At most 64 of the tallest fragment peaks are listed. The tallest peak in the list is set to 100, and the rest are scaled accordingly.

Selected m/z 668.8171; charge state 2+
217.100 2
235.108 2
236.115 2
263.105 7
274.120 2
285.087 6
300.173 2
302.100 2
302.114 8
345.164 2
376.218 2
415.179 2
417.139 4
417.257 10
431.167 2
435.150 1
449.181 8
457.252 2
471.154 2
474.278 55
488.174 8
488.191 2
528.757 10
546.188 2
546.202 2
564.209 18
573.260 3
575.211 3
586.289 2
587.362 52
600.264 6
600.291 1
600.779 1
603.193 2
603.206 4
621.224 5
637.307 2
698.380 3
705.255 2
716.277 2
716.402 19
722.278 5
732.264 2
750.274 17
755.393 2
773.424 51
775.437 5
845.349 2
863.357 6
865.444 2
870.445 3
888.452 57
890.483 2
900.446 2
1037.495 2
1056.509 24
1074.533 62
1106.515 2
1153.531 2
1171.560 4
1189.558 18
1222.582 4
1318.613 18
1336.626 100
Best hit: FDWDGEIGGK[Carbamidomethyl]R (confidence 70%); else something else (confidence 30%)
Assigned peaks: 1336.626: precursor, 1074.533: y9, 888.452: y8, 474.278: y4, 587.362: y5, 773.424: y7, 716.402: y6, 1189.558: y10, 564.209: b4, 750.274: b6, 417.257: y3, 488.174: internal WDGE, 449.181: b3, 302.114: internal DW, 263.105: b2, 863.357: b7, 621.224: b5, 722.278: a6, 417.139: internal DWD, 870.445: y8-18, 732.264: b6-18, 546.202: b4-18, 235.108: a2, 274.120: internal DW-28, 431.167: b3-18, 415.179: internal DGEI, 457.252: y4-17, 302.100: internal DGE, 845.349: b7-18

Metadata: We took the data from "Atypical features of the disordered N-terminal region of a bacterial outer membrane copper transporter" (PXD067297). Sample organism: Caulobacter vibrioides NA1000. The sample: strain: NA1000; medium: PYE. The digestion used trypsin. The spectra were recorded on timsTOF Pro.